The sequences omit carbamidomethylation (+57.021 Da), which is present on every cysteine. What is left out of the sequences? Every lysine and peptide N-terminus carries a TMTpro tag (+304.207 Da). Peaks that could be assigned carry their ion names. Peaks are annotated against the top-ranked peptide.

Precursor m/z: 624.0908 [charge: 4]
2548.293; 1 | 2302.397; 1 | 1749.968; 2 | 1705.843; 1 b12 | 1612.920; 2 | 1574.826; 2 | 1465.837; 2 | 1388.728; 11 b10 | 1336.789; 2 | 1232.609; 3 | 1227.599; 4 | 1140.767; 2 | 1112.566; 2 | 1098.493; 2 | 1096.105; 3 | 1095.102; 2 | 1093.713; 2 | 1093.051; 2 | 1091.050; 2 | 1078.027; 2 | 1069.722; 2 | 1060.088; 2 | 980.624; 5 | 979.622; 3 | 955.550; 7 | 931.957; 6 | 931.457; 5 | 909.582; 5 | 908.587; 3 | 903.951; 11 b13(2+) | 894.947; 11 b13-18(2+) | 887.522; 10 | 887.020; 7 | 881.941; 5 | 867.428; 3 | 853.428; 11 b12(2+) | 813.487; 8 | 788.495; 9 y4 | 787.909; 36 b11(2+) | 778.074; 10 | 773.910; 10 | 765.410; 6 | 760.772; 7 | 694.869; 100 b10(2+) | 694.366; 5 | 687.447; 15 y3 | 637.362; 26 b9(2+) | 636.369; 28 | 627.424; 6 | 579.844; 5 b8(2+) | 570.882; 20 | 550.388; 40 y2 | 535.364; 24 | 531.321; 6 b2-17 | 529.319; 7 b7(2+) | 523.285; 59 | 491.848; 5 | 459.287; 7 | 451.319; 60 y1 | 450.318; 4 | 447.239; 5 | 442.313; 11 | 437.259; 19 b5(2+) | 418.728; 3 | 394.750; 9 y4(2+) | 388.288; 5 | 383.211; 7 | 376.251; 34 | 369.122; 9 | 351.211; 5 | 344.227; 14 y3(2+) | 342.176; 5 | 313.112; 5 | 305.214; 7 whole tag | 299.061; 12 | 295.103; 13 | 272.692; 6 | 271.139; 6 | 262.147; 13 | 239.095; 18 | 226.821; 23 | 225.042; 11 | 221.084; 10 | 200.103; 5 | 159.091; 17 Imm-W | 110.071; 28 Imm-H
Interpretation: SRPLDAITDDWMTHVK
Confidence in the match: 0.99
Modified residues: only the fixed ones
Formula: C98[13C]14H179N25[15N]4O32S
Calculated monoisotopic mass: 2492.3343 Da
Error: -0.1 ppm
Bonds covered: 10 of 15
From protein: Uncharacterized protein (Bd3697, Q6MH60)
Stretches of unproven order: S1-D5, A6-I7

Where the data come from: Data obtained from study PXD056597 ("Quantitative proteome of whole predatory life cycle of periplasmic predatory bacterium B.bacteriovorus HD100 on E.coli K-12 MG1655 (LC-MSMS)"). Organism(s): Bdellovibrio bacteriovorus HD100. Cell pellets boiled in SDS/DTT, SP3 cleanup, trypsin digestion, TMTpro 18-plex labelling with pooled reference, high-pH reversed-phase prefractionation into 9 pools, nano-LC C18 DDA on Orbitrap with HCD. The sample: strain: HD100 and K-12 MG1655; material: cell pellet; genotype: wild type; medium: Ca/HEPES buffer. Enzyme: trypsin. Measured on Orbitrap Fusion Lumos.